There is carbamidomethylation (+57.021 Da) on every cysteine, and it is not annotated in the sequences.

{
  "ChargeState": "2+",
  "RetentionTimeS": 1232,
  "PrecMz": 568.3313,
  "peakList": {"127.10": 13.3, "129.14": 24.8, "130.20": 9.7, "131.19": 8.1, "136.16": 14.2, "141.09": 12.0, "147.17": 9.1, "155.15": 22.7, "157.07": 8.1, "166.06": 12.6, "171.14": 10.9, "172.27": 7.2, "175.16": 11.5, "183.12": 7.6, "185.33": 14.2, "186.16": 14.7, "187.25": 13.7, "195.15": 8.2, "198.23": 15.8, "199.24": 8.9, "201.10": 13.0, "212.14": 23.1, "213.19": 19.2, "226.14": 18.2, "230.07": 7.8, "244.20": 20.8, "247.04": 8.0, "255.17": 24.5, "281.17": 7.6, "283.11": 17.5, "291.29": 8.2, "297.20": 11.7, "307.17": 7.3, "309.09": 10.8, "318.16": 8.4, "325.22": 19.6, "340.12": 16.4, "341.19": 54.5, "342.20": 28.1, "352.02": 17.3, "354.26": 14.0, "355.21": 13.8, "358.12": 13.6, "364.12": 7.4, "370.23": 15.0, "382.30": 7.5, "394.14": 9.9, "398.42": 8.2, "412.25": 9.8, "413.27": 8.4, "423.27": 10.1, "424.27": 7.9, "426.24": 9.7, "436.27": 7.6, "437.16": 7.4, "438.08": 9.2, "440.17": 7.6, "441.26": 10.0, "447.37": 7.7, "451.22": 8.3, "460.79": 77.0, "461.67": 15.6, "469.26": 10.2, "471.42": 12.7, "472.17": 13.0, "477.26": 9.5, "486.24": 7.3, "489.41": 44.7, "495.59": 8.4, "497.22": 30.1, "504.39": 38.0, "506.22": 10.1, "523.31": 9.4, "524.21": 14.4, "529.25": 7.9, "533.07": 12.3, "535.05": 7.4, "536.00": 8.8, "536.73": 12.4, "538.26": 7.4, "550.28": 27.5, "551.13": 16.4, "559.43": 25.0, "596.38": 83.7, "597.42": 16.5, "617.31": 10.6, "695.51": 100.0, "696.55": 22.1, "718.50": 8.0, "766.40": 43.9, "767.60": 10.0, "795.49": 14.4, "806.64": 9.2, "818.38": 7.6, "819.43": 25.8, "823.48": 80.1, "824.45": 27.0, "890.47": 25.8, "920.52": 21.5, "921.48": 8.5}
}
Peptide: ASGPGAVVRPPK [0.99]
Modified residues: none | Formula: C50H86N16O14 | Intensity explained: 43% | Bonds covered: 10 of 11 | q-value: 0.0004 | Protein match: RNA exonuclease 4 (REXO4, Q9GZR2) | Location: 50-61 | Organism: Homo sapiens | Measured neutral mass: 1134.648 Da | Cleavage: one end was not made by the enzyme
Peaks accounted for:
m/z 141.09: b2-H2O+
m/z 147.17: y1+
m/z 226.14: y2-H2O+
m/z 244.20: y2+
m/z 341.19: y3+
m/z 370.23: b5+
m/z 412.25: y8++
m/z 441.26: b6+
m/z 460.79: y9++
m/z 489.41: y10++
m/z 497.22: y4+
m/z 559.43: precursor-H2O++
m/z 596.38: y5+
m/z 597.42: y5+ isotope
m/z 695.51: y6+
m/z 696.55: y6+ isotope
m/z 766.40: y7+
m/z 795.49: b9+
m/z 823.48: y8+
m/z 824.45: y8+ isotope
m/z 920.52: y9+
m/z 921.48: y9+ isotope

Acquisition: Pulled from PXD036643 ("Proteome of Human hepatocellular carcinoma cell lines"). Taxonomy: Homo sapiens. Conditions of this sample: run type: fraction series; strain: HCCLM3; material: cultured cells; health: hepatocellular carcinoma; medium: DMEM with 10% fetal bovine serum; extract: whole-cell lysate tryptic peptides, high-pH reversed-phase fractionated; fraction: 4. Proteolysis was carried out with trypsin. Instrument: Q Exactive HF (fragmentation by HCD). Fragment masses are of low resolution, good to about 0.5 m/z.